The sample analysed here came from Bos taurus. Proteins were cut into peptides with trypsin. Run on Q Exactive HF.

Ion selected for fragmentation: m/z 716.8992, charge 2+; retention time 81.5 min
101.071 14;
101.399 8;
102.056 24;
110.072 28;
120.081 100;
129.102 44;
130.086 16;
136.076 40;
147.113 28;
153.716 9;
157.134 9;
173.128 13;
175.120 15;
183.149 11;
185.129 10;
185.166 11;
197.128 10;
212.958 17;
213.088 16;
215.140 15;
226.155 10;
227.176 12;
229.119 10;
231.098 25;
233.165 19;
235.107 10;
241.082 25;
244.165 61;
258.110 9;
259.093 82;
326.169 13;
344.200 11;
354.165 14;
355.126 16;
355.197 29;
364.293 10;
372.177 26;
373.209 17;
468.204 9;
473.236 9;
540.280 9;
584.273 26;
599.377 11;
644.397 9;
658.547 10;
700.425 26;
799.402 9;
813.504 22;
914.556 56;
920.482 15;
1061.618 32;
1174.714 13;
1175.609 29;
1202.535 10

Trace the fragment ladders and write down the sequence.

The precursor m/z of 716.8992 at charge 2+ translates to a neutral mass of 1431.784 Da.

y series | from C-terminus | start H2O + H+ (19.018):
y1 147.113: +128.095 = K
y2 244.165: +97.052 = P
y3 373.209: +129.044 = E
y5 599.377: +226.168 = perhaps L/I + L/I
y6 700.425: +101.048 = T
y7 813.504: +113.079 = L/I
y8 914.556: +101.052 = T
y9 1061.618: +147.062 = F
y10 1174.714: +113.096 = L/I
Last y ion to whole peptide (MH+): 258.08 = perhaps E + E

b ions, from the N-terminus, starting at a proton (1.007):
b2 259.093: +258.086 = perhaps E + E
b3 372.177: +113.084 = L/I

Putting the steps together: <gap 258.086>LFTLT<gap 226.168>EPK. This is not a full sequence. Leu and Ile weigh the same, so both are written L.

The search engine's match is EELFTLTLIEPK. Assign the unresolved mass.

- EE: calculated 258.085, observed 258.086
- LI: calculated 226.168, observed 226.168
Whole peptide: calculated 1431.786 Da, measured 1431.784.

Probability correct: 99%
Peak assignments: 147.11 y1, 244.17 y2, 373.21 y3, 599.38 y5, 700.43 y6, 813.50 y7, 914.56 y8, 1061.62 y9, 1174.71 y10, 259.09 b2, 372.18 b3, 129.10 y1-H2O, 130.09 y1-NH3, 226.16 y2-H2O, 355.20 y3-H2O, 241.08 b2-H2O, 354.17 b3-H2O, 102.06 a1, 231.10 a2, 197.13 int(TL-H2O), 215.14 int(TL), 227.18 int(LI), 120.08 immonium F